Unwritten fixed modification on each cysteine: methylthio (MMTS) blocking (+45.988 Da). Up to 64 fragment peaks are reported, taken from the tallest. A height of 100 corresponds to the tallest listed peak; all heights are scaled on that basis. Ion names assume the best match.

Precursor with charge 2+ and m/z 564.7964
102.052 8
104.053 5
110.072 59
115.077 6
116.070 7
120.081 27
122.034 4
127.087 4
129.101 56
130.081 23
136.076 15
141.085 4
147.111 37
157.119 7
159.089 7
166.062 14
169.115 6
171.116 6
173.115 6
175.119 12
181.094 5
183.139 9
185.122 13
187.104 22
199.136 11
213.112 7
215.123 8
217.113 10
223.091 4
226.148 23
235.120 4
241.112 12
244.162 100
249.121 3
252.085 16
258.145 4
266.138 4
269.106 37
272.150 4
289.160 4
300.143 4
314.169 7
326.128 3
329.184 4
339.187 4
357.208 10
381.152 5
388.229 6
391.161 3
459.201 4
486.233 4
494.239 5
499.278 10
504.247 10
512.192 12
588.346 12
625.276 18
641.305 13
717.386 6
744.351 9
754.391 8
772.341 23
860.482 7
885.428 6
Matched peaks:
- y_2, 244.162
- Imm-H, 110.072
- y_1-H2O, 129.101
- b_2, 269.106
- y_1, 147.111
- Imm-F, 120.081
- b_7, 772.341
- b_6, 625.276
- b_5, 512.192
- a_2, 241.112
- y_9++, 499.278
- a_7, 744.351
- y_8, 860.482
- b_8, 885.428
- Imm-M, 104.053
- int HGGE, 381.152
- b_3, 326.128
Putative peptide: MHGGEIFIPK
Chance of being right: 0.99
Calculated monoisotopic mass: 1127.5798 Da | Matched intensity: 53% | Backbone bonds with an ion: 8 of 9 | Protein match: UDP-N-acetylglucosamine 4,6-dehydratase (inverting) (pseB, Q0P8W4) | Protein positions: 218-227 | Protein's organism: Campylobacter jejuni | Measured neutral mass: 1127.578 Da

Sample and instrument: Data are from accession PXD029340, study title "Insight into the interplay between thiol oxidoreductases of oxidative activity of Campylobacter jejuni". Source organism: Campylobacter jejuni subsp. jejuni 81116. Recorded for this sample: strain: 81116; genome: CP000814; material: cells; extract: periplasmic proteins (osmotic shock, TCA precipitation); medium: BHI with 5% fetal bovine serum; time: 16-18 h; setting: microaerobic, 37 °C. Enzyme: trypsin. The peptides were measured on Q Exactive.